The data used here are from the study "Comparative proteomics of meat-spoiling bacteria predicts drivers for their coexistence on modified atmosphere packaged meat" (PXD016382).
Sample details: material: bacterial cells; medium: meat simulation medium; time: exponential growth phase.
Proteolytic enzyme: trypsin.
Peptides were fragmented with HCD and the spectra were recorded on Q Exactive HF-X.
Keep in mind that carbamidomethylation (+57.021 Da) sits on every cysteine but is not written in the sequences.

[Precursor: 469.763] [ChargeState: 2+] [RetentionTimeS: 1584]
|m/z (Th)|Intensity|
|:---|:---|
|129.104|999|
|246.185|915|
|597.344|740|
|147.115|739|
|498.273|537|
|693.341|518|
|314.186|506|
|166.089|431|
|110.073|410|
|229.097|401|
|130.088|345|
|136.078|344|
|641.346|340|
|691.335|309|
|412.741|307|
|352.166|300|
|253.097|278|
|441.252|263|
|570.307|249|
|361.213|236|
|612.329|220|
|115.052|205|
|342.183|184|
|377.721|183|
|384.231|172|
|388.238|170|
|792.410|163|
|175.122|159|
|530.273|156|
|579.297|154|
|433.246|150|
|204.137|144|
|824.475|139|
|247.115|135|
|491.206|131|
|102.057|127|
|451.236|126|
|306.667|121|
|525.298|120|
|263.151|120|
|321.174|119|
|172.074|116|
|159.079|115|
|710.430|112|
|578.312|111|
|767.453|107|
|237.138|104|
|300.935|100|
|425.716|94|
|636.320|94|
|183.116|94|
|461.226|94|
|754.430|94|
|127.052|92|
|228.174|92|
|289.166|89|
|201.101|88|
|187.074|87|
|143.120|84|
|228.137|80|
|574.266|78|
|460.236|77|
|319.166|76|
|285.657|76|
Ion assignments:
* 129.104 = y1-H2O
* 246.185 = y2
* 597.344 = y5
* 147.115 = y1
* 498.273 = y4
* 693.341 = b8
* 314.186 = a5
* 110.073 = immonium H
* 229.097 = b4
* 130.088 = y1-NH3
* 412.741 = y8++
* 352.166 = int VHD
* 253.097 = int HD
* 441.252 = b6
* 361.213 = y3
* 115.052 = b2
* 342.183 = b5
* 384.231 = y7++
* 792.410 = b9
* 824.475 = y8
* 451.236 = int VHDV
* 172.074 = b3
* 710.430 = y6
* 578.312 = b7
* 767.453 = y7
* 237.138 = int VH
* 228.174 = y2-H2O
* 201.101 = a4
* 228.137 = int GGI
Potential peptides:
1) GGGGIVHDVK 99%
Bond coverage: 8 of 9
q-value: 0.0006
Measured neutral mass: 937.511 Da
Cleavage: one end was not made by the enzyme
Residues the ladder does not order: none